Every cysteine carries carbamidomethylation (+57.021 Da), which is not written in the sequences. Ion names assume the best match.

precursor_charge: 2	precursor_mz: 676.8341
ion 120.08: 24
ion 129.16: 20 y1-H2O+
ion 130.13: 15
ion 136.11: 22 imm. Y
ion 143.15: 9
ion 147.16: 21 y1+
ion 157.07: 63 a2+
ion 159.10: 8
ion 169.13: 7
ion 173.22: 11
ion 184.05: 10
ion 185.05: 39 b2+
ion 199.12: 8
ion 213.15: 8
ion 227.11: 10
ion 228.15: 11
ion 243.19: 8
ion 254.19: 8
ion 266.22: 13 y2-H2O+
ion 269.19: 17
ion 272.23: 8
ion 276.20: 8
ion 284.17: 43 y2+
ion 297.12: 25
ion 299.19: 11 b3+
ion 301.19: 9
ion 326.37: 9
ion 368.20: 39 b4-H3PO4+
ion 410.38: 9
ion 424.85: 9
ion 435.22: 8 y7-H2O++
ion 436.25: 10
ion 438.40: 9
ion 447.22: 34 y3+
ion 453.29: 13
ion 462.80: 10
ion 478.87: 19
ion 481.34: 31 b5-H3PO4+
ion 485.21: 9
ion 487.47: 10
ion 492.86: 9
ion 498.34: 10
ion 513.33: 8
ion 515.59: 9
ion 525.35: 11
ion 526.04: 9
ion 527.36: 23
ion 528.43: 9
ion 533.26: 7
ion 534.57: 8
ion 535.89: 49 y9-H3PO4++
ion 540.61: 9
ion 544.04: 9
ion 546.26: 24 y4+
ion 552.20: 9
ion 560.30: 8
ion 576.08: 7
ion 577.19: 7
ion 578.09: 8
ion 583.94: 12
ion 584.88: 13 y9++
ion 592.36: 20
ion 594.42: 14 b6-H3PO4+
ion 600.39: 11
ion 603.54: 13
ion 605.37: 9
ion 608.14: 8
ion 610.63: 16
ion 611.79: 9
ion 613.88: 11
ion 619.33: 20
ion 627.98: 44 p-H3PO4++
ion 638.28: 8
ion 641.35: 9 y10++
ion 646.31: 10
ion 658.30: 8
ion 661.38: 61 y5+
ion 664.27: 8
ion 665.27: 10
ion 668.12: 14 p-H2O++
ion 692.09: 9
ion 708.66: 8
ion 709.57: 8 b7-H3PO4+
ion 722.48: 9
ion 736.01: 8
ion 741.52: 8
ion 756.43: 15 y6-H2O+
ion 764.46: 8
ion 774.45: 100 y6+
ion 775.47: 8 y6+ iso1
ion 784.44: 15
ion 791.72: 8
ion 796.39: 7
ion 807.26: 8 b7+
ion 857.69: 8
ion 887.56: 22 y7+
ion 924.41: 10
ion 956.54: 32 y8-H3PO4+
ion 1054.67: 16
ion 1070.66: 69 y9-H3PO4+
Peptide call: ALNS[+79.9663]IIDVYHK
P(correct): 99%
Modified residues: phosphorylation on S4
Calculated mass: 1351.6537 Da
Mass error: -0.1 ppm
Bonds covered: 10 of 10
Taxon: Homo sapiens

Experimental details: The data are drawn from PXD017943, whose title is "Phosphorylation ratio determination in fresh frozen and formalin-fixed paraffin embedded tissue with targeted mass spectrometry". Species sampled: Homo sapiens. Conditions of this sample: material: formalin-fixed paraffin-embedded brain tissue; clinical group: glioblastoma multiforme. Note that the instrument was Orbitrap Fusion Lumos. Fragment tolerance: 0.5 m/z.